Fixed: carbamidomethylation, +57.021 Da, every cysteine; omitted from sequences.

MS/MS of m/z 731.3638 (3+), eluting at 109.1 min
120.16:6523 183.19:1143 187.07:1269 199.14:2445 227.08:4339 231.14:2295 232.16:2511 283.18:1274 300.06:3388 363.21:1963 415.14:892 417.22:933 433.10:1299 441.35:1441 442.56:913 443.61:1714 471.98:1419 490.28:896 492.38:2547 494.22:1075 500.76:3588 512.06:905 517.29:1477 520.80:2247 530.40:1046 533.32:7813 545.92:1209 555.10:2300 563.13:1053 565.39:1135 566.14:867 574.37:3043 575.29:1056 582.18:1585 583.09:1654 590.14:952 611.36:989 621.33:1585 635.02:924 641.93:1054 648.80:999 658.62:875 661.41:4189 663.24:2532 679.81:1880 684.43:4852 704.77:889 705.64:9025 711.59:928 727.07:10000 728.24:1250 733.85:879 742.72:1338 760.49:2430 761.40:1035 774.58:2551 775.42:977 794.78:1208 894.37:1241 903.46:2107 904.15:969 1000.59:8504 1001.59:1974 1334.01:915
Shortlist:
1. ADLVTEMVGEFPELQGLMGR, 99%
PTMs: none | Theoretical neutral mass: 2191.0653 Da | Precursor error: +1.9 ppm | Intensity explained: 39% | Bond coverage: 11 of 19 | Protein match: Glycine--tRNA ligase beta subunit (glyS, B7KUK7) | Residues: 399-418 | Stretches of unproven order: A1-D2, V4-M7, V8-E10, G16-L17, G19-R20
Marked peaks:
120.16  F immonium
187.07  b2
232.16  y2
300.06  b3
363.21  y3
500.76  y9++
533.32  y5
574.37  y10++
611.36  b6-H2O
661.41  y6
760.49  b7
761.40  b7 isotope
774.58  y7
775.42  y7 isotope
903.46  y8
1000.59  y9
1001.59  y9 isotope

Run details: The sample comes from Methylorubrum extorquens PA1. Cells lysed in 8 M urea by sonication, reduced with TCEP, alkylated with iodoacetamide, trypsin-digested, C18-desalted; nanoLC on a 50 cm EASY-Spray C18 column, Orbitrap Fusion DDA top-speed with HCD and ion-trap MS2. Experimental condition: strain: PA1; material: bacterial cells. Peptides were produced with trypsin as the protease. The fragmentation method was HCD, and the measurements were made on Orbitrap Fusion. The fragment scans are low resolution (about ±0.5 m/z).